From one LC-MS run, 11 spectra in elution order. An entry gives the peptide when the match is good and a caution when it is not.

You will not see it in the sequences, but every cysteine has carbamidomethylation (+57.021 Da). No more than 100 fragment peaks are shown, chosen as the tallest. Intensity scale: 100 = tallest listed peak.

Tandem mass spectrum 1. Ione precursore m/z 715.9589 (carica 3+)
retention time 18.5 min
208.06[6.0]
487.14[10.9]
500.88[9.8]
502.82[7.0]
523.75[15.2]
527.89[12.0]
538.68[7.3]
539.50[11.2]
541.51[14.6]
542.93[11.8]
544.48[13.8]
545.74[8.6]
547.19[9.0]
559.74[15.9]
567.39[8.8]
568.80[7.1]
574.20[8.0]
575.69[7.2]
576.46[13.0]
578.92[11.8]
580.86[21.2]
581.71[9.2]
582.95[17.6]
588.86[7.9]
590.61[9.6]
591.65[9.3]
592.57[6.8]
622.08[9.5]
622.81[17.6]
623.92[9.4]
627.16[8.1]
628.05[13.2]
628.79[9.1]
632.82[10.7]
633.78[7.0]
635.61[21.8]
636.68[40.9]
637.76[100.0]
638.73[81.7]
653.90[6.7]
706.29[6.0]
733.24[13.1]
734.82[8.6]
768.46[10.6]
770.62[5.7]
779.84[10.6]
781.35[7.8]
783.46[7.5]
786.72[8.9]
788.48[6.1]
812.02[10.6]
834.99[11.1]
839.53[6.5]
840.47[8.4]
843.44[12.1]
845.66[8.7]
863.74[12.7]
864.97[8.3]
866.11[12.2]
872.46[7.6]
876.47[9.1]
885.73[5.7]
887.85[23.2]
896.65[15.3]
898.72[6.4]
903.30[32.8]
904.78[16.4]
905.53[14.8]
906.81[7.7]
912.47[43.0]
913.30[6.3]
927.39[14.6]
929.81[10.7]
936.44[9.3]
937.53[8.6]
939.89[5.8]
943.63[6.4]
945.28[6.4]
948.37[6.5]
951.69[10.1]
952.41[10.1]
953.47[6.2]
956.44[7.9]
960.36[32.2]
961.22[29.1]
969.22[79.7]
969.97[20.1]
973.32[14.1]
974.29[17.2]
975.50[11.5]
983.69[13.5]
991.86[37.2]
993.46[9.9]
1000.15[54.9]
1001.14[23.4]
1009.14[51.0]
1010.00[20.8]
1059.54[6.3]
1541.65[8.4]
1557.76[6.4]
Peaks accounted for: none made
Potential peptides: none found

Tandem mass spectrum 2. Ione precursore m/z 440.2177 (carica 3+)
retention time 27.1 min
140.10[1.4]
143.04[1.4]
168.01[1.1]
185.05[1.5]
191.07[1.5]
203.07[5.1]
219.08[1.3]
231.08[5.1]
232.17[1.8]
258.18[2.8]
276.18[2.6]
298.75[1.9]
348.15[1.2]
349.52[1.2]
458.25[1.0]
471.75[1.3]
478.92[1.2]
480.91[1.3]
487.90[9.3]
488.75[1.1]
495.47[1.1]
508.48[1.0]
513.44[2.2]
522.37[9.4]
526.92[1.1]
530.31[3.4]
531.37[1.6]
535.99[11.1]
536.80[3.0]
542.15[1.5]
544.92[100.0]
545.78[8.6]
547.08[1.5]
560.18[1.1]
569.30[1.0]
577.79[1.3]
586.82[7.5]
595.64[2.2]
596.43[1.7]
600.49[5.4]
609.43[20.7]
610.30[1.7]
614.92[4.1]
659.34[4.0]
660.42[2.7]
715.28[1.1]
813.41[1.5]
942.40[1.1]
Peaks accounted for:
ion	m/z
y2 +EK	276.18
y7(2+)	487.90
y8(2+) +N	544.92
y9(2+) +E	609.43
b2 +TE	231.08
b8(2+)	522.37
b9(2+) +E	586.82
y2-H2O	258.18
y8-H2O(2+)	535.99
y9-H2O(2+)	600.49
b8-H2O(2+)	513.44
Potential peptides:
1. TENLYRHEEK	0.90

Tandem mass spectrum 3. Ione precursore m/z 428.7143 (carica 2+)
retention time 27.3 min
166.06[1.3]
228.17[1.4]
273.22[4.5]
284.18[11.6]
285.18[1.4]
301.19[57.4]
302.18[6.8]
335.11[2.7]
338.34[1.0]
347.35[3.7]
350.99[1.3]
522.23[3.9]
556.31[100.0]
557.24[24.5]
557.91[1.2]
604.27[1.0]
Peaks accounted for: none made
Potential peptides: unidentified

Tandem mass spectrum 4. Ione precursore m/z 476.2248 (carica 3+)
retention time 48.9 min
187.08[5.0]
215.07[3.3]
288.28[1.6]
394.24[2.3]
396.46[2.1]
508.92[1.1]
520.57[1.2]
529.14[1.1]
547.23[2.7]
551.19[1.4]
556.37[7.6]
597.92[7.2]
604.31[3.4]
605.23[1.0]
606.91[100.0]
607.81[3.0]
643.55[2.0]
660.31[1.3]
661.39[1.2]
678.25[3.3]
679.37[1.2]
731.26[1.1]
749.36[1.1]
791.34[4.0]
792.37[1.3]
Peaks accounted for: none made
Potential peptides: no confident match

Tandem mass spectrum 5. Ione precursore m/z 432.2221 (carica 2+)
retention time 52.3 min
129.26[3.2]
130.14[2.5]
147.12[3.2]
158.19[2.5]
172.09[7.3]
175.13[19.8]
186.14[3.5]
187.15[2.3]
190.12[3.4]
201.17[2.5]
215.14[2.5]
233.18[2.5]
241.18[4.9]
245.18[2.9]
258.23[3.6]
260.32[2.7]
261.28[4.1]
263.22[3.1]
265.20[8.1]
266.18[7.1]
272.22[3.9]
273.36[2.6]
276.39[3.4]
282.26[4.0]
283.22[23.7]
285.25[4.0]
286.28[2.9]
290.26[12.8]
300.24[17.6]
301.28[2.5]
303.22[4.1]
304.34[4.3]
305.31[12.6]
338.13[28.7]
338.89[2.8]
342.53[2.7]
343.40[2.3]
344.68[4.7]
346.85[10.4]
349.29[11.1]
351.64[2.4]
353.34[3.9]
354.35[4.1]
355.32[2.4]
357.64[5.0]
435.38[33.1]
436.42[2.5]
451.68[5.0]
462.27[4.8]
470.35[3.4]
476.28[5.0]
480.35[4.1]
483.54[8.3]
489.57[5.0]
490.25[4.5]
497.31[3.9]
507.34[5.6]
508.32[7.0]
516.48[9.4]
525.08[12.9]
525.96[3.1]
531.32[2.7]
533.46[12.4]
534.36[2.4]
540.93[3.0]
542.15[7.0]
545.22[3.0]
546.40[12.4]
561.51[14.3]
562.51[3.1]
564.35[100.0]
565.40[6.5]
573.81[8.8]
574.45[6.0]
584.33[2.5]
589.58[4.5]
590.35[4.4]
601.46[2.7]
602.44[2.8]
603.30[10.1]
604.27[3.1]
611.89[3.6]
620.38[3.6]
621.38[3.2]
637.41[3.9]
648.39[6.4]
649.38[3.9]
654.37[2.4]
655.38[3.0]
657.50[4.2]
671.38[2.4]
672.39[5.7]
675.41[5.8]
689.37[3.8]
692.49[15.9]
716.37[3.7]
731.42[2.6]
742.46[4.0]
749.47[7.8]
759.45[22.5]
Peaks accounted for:
ion	m/z
y1 +R	175.13
y3 +LF	435.38
y4 +E	564.35
y5 +Q	692.49
y5(2+)	346.85
y6 +G	749.47
b2 +NG	172.09
b3 +Q	300.24
b6 +ELF	689.37
y2-NH3	305.31
y4-H2O	546.40
y5-NH3	675.41
y6-H2O	731.42
b3-H2O	282.26
b6-H2O	671.38
b6-NH3	672.39
a3	272.22
y3+i	436.42
y4+i	565.40
Potential peptides:
1. NGQELFR	0.85

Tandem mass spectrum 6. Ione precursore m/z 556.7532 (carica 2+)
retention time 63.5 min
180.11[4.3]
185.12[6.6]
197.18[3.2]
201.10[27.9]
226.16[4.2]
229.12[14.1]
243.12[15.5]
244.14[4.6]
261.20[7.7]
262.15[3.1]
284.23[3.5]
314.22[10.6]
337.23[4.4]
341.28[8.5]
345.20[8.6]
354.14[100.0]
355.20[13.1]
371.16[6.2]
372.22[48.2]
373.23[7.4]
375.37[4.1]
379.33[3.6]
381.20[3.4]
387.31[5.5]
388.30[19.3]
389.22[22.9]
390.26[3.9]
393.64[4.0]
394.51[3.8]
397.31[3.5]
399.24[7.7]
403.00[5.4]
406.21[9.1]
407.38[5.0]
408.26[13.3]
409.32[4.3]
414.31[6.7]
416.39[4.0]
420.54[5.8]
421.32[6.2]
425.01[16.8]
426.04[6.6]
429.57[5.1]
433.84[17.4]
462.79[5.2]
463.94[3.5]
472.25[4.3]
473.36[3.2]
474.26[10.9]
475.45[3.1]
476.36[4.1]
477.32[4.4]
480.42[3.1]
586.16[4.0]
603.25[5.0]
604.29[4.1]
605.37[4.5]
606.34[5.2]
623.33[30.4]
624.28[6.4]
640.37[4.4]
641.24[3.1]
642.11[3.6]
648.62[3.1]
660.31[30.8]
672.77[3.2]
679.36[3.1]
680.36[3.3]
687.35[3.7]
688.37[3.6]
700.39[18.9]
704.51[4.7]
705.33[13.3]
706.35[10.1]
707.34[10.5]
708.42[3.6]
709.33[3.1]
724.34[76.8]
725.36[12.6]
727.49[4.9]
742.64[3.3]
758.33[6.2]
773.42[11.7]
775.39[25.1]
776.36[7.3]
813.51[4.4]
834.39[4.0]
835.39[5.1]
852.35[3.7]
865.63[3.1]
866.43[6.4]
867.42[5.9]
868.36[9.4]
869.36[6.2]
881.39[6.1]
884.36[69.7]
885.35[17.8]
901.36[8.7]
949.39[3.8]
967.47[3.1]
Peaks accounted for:
ion	m/z
y2 +NK	261.20
y3 +F	408.26
y5 +NT	623.33
y6 +T	724.34
y7 +C	884.36
b2 +DL	229.12
b3 +C	389.22
b6 +TNT	705.33
b7 +F	852.35
y2-H2O	243.12
y5-H2O	605.37
y5-NH3	606.34
y6-NH3	707.34
y7-H2O	866.43
y7-H2O(2+)	433.84
b3-H2O	371.16
b4-H2O	472.25
b6-H2O	687.35
b7-H2O	834.39
b7-NH3	835.39
b8-NH3	949.39
a2	201.10
y3+i	409.32
y5+i	624.28
y6-NH3+i	708.42
y6+i	725.36
y7+i	885.35
Potential peptides:
1. DLCTNTFNK	0.95

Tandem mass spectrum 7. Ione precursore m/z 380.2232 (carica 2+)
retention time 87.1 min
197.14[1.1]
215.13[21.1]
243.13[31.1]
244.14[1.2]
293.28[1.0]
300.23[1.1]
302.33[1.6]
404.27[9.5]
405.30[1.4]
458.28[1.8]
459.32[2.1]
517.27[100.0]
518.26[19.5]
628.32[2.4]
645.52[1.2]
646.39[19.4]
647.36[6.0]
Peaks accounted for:
ion	m/z
y4	404.27
y5 +I	517.27
b2 +NQ	243.13
y6-NH3	628.32
a2	215.13
y4+i	405.30
y5+i	518.26
Potential peptides:
1. NQISGIK	0.45

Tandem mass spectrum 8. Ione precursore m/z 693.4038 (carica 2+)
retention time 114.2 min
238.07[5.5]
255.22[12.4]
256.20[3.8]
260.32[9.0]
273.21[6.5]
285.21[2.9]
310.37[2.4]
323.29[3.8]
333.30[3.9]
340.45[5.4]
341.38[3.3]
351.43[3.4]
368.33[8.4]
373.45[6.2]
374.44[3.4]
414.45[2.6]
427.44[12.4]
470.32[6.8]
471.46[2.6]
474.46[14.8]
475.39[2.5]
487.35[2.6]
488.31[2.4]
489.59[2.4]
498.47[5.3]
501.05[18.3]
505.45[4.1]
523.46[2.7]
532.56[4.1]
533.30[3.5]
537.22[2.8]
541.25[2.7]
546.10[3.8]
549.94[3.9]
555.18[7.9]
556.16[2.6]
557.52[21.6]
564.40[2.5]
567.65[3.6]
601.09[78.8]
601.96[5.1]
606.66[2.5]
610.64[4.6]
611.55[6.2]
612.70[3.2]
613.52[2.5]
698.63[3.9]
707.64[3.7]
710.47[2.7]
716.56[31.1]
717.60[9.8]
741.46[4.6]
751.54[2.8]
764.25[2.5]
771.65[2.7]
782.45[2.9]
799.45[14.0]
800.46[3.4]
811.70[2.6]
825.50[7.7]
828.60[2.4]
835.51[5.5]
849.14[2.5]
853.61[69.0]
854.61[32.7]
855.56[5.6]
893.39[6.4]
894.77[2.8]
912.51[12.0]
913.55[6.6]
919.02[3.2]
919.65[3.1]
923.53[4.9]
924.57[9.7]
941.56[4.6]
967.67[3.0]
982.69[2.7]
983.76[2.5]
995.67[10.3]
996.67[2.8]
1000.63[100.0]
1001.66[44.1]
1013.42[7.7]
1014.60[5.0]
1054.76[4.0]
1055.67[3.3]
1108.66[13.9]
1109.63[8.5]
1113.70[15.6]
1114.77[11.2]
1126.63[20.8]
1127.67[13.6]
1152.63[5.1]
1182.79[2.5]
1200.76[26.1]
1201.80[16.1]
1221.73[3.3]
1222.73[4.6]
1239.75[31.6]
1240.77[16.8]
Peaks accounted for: none made
Potential peptides: no confident match

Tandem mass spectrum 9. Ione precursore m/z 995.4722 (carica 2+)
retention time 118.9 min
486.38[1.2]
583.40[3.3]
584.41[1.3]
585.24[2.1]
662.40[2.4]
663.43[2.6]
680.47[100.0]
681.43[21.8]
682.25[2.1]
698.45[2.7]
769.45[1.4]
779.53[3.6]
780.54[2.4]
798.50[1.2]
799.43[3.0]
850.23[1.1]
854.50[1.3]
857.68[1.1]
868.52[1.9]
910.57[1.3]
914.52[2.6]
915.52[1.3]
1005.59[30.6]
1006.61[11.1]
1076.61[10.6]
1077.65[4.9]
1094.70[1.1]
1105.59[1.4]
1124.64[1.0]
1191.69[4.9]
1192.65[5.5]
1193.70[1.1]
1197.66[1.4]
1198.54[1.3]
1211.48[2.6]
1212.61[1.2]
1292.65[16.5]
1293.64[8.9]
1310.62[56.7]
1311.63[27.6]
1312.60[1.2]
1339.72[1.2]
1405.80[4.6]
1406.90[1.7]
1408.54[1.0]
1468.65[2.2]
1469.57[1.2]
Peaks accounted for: none made
Potential peptides: no reliable match

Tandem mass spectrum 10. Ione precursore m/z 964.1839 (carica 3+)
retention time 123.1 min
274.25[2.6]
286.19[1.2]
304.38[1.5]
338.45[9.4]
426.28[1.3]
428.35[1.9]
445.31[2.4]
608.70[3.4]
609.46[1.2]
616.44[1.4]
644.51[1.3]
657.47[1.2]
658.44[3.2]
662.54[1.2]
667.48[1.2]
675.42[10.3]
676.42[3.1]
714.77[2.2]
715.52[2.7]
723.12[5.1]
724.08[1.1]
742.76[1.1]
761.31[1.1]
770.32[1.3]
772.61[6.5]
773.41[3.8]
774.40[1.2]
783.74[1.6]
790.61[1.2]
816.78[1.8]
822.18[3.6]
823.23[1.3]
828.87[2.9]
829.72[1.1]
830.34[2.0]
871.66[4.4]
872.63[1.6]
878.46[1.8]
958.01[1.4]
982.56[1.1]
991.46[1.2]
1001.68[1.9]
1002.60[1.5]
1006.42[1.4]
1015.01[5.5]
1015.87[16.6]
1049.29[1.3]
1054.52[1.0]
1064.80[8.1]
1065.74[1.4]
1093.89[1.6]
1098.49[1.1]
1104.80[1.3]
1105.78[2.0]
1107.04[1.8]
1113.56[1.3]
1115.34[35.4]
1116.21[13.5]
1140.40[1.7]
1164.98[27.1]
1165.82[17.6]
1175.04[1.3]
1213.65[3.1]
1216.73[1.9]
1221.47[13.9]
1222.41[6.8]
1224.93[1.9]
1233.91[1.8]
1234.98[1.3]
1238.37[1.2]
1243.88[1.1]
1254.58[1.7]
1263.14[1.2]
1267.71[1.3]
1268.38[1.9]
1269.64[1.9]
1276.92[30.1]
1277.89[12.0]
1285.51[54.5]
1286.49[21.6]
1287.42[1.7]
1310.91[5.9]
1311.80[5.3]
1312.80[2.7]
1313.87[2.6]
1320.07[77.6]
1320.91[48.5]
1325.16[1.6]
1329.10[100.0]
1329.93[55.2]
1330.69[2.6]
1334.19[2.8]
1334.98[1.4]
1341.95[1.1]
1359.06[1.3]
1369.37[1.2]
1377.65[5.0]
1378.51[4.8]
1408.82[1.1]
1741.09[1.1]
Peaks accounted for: none made
Potential peptides: none found

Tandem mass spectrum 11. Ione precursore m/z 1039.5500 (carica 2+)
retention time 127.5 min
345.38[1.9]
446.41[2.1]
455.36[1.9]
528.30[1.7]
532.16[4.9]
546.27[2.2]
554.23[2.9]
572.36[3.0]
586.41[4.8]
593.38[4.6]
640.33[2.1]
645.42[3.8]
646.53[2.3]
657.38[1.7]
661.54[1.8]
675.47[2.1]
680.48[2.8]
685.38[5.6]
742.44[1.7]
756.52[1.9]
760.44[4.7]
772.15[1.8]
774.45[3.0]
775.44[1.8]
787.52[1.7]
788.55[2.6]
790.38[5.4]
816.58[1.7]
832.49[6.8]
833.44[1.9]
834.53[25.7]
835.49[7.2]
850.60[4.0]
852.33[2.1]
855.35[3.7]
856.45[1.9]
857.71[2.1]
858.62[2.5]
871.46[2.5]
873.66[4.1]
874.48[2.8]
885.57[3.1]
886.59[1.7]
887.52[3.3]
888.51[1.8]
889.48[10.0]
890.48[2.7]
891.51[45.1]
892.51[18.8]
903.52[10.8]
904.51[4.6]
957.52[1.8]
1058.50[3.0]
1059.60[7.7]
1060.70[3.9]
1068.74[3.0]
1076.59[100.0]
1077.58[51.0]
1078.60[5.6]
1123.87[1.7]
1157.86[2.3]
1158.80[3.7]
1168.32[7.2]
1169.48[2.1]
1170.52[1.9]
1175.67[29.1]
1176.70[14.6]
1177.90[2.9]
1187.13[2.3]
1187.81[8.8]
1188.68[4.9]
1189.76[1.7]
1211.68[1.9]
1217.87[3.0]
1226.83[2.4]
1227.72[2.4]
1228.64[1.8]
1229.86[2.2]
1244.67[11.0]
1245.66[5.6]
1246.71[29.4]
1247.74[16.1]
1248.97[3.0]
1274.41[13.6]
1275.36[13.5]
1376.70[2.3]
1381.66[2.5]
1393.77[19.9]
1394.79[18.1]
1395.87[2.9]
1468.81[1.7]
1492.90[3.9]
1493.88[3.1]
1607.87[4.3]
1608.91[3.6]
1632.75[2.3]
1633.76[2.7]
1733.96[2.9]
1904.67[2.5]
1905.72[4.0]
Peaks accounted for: none made
Potential peptides: no peptide assigned

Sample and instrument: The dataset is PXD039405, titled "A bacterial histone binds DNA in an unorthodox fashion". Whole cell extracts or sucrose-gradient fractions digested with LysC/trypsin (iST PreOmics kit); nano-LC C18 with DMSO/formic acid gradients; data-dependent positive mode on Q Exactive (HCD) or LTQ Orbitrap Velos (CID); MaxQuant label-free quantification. Sample details: organism: Bdellovibrio bacteriovorus; material: cells; extract: sucrose gradient top fraction (soluble cytosolic proteins); method: LTQ Orbitrap Velos, CID, 120 min stepped gradient. Enzymatic digestion was performed using trypsin. MS2 fragmentation method: CID. Expect fragment mass errors of up to 0.5 m/z.